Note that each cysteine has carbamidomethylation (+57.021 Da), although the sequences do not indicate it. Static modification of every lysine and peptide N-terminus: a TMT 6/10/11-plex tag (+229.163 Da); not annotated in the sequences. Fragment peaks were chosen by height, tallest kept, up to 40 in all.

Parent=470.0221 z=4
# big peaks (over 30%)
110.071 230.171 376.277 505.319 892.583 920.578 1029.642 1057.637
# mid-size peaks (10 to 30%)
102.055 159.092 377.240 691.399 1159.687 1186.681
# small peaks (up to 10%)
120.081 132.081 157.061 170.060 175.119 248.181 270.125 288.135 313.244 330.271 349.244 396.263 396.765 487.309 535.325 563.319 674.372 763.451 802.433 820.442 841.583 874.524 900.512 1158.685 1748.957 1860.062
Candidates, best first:
1. FWKHEWEK	near certain, 99%
Modified residues: only the fixed ones; Chemical formula: C83[13C]12H136N17[15N]3O19; Calculated mass: 1876.0604 Da; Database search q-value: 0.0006; From protein: Ribonuclease T2 (RNASET2, O00584); Residues: 110-117; Species: Homo sapiens; Observed mass: 1876.059 Da; Residues the ladder does not order: none
Annotated peaks: b3 at 920.578 | Imm-H at 110.071 | cleaved tag at 230.171 | a4 at 1029.642 | a3 at 892.583 | y2 at 505.319 | y1 at 376.277 | b4 at 1057.637 | Imm-W at 159.092 | y3 at 691.399 | b5 at 1186.681 | b1 at 377.240 | Imm-E at 102.055 | a2 at 535.325 | y2-18 at 487.309 | Imm-F at 120.081 | b2 at 563.319 | y4 at 820.442 | a1 at 349.244 | a5 at 1158.685 | y3-17 at 674.372 | y4-18 at 802.433

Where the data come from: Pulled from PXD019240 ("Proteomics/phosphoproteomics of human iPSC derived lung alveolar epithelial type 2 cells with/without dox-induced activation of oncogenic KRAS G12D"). Material from Homo sapiens was analysed. Experimental condition: strain: iPSC line with NKX2-1 GFP and SFTPC tdTomato reporters; material: iPSC-derived alveolar epithelial type 2 cells; genotype: doxycycline-inducible KRAS G12D in AAVS1; extract: whole proteome; tmt mix: doxycycline vs vehicle. The proteins had been digested by trypsin. Instrument for these spectra: Q Exactive HF-X. Peaks come from MaxQuant's processed lists, in which most multiply charged fragments are given as 1+.